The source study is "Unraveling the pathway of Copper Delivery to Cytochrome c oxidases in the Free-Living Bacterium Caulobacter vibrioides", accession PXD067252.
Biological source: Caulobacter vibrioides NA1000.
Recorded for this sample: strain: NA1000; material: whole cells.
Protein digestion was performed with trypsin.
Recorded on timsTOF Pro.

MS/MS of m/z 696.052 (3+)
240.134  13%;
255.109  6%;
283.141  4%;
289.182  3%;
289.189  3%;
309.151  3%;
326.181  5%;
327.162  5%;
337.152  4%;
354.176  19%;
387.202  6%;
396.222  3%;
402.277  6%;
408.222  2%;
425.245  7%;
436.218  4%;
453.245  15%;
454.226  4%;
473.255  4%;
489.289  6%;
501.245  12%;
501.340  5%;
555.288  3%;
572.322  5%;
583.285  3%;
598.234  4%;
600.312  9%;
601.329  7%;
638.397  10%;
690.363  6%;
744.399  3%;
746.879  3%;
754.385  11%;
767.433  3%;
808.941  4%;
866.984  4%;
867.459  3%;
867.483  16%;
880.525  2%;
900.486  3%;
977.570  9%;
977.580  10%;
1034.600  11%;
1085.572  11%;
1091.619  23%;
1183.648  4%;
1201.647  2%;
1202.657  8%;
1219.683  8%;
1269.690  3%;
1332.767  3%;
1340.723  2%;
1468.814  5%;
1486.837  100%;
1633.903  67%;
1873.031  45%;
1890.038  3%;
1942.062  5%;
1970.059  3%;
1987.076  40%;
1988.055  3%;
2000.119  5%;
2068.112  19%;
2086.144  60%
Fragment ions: 289.189 -> y3 +AAK, 402.277 -> y4 +I, 501.340 -> y5 +V, 638.397 -> y6 +H, 767.433 -> y7 +E, 880.525 -> y8 +L, 977.580 -> y9 +P, 489.289 -> y9^2, 1034.600 -> y10 +G, 1091.619 -> y11 +G, 1219.683 -> y12 +Q, 1332.767 -> y13 +L, 1486.837 -> y15 +PG, 1633.903 -> y16 +F, 866.984 -> y17^2 +V, 1873.031 -> y19 +S(-h2o)A, 1987.076 -> y20 +N, 283.141 -> b3 +VNS(-h2o), 354.176 -> b4 +A, 453.245 -> b5 +V, 600.312 -> b6 +F, 754.385 -> b8 +PG, 867.483 -> b9 +L, 1202.657 -> y12-NH3, 601.329 -> y12-H2O^2, 1468.814 -> y15-H2O, 808.941 -> y16-NH3^2, 1970.059 -> y20-NH3, 337.152 -> b4-NH3, 436.218 -> b5-NH3, 583.285 -> b6-NH3, 326.181 -> a4, 572.322 -> a6, 2086.144 -> prec, 240.134 -> int(S(-h2o)AV), 255.109 -> int(NS(-h2o)A), 387.202 -> int(S(-h2o)AVF), 396.222 -> int(PGLQ)
Sequences that fit:
1. VNS(-h2o)AVFPGLQGGPLEHVIAAK (confidence 85%)
Monoisotopic mass: 2085.1371 Da; Matched intensity: 81%; Backbone bonds with an ion: 17 of 20; Taxon: Caulobacter vibrioides; Measured neutral mass: 2085.134 Da